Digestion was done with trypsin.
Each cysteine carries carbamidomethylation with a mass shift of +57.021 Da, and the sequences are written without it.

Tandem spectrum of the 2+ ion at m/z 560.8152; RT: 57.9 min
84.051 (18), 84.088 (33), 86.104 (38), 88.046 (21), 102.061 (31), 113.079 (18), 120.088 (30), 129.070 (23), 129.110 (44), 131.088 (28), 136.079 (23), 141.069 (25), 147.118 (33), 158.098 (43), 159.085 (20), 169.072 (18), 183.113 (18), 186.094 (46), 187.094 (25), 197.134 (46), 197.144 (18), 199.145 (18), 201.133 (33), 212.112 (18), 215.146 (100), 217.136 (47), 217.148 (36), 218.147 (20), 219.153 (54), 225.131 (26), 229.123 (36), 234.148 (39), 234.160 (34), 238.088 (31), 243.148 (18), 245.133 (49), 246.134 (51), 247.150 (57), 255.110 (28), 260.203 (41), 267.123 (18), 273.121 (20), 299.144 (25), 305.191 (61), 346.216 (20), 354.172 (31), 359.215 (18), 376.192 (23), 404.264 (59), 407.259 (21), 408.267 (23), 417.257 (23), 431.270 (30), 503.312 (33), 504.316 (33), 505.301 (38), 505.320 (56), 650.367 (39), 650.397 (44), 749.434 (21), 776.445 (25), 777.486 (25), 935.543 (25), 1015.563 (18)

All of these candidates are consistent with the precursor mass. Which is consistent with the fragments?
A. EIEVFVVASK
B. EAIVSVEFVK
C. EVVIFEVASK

Choice A, EIEVFVVASK.

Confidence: 99%
What each peak is: 147.118 -> y1; 234.148 -> y2; 305.191 -> y3; 404.264 -> y4; 503.312 -> y5; 650.397 -> y6; 749.434 -> y7; 225.131 -> b2-H2O; 354.172 -> b3-H2O; 215.146 -> a2; 346.216 -> int VFV; 376.192 -> int EVF; 417.257 -> int FVVA